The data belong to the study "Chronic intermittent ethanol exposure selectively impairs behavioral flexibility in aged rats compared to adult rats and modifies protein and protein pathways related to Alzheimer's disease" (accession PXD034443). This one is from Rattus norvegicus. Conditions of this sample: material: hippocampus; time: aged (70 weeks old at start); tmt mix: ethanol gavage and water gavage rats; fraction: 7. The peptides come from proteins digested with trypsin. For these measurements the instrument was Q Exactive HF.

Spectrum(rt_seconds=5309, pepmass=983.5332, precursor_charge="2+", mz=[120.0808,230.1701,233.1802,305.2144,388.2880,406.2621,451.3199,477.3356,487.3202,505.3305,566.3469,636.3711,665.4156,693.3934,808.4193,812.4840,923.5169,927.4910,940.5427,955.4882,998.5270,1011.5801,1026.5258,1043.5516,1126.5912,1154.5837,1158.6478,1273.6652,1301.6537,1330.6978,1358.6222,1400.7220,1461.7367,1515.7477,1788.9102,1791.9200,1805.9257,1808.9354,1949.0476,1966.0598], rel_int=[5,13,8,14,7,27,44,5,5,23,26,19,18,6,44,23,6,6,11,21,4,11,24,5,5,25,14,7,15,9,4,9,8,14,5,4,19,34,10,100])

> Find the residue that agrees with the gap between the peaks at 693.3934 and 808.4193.
The peaks are 115.0259 apart, matching aspartate (D) with residue mass 115.0269.

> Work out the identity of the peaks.
mz,ion
1966.0598,precursor
808.4193,b5
451.3199,y1
406.2621,b1
566.3469,y2
1154.5837,b8
1026.5258,b7
505.3305,b2
812.4840,y4
955.4882,b6
636.3711,b3
665.4156,y3
1301.6537,b9
1158.6478,y7
1515.7477,b11
305.2144,tag ion
940.5427,y5
1011.5801,y6
1400.7220,b10
1330.6978,y9
1461.7367,y10
1273.6652,y8
927.4910,a6
693.3934,b4
923.5169,y5-NH3
120.0808,imm. F
487.3202,b2-H2O
477.3356,a2
1126.5912,a8
998.5270,a7

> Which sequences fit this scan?
(+304.21)-TVMGDFAQFVDK(+304.21), secure, 99%